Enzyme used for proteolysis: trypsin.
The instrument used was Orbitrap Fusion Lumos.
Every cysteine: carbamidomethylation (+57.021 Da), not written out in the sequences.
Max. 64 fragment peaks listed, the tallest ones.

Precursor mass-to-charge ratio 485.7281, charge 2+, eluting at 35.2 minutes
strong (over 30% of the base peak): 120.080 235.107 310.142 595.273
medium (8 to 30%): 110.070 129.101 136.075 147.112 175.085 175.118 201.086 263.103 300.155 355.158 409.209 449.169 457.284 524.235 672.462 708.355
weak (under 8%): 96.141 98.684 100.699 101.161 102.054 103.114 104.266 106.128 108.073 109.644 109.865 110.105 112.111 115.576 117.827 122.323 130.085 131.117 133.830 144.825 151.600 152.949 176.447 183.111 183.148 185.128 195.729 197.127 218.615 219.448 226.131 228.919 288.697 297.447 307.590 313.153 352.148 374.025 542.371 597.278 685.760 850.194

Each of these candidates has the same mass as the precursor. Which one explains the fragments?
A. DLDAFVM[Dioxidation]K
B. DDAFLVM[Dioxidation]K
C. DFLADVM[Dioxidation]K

Chosen: C (DFLADVM[Dioxidation]K). Totals of matched b and y ions: 3 for A, 4 for B and 7 for C.

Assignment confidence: 90%
Explained peaks: [(147.112, "y1"), (310.142, "y2"), (409.209, "y3"), (524.235, "y4"), (595.273, "y5"), (708.355, "y6"), (263.103, "b2"), (129.101, "y1-H2O"), (130.085, "y1-NH3"), (235.107, "a2"), (185.128, "LA internal"), (300.155, "LAD internal"), (449.169, "ADVM[Dioxidation] internal"), (120.080, "imm. F")]